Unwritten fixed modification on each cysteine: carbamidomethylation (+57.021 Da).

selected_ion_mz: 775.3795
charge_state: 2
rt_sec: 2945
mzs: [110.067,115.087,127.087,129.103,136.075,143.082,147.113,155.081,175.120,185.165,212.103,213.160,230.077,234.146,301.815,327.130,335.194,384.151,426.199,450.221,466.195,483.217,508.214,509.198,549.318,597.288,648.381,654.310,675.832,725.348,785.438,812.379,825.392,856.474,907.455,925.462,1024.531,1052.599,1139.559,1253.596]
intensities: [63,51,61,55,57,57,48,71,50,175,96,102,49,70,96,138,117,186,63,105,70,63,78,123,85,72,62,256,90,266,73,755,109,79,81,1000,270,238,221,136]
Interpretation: AAGPNDVLSAGFDTSK
Reliability: 99%
Mods: none
Molecular formula: C66H104N18O25
Calculated mass: 1548.7420 Da
Explained intensity: 82%
Source protein: D-isomer specific 2-hydroxyacid dehydrogenase NAD-binding domain-containing protein (SMACR_09303, A0A8S8ZUD4)
Termini: one end was not made by the enzyme
Order taken from the database: none
Fragment annotation: a2 at 115.087 | int GP-CO at 127.087 | y1-H2O at 129.103 | b2 at 143.082 | y1 at 147.113 | int GP at 155.081 | int VL-CO at 185.165 | int PN at 212.103 | int VL at 213.160 | int ND at 230.077 | y2 at 234.146 | int PND at 327.130 | y3 at 335.194 | int GPND at 384.151 | int PNDV at 426.199 | y4 at 450.221 | b6-H2O at 508.214 | b6-NH3 at 509.198 | y5 at 597.288 | y6 at 654.310 | y13++ at 675.832 | y7 at 725.348 | y8 at 812.379 | y9-H2O at 907.455 | y9 at 925.462 | y10 at 1024.531 | y11 at 1139.559 | y12 at 1253.596

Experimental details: The origin of the sample is Sordaria macrospora. Experimental condition: strain: R19027 (wild type); genotype: wild type; genome: PRJNA391581; material: mycelium; time: 7 days; medium: BMM liquid medium; method: trypsin digestion, pH 8. Enzyme used for proteolysis: trypsin.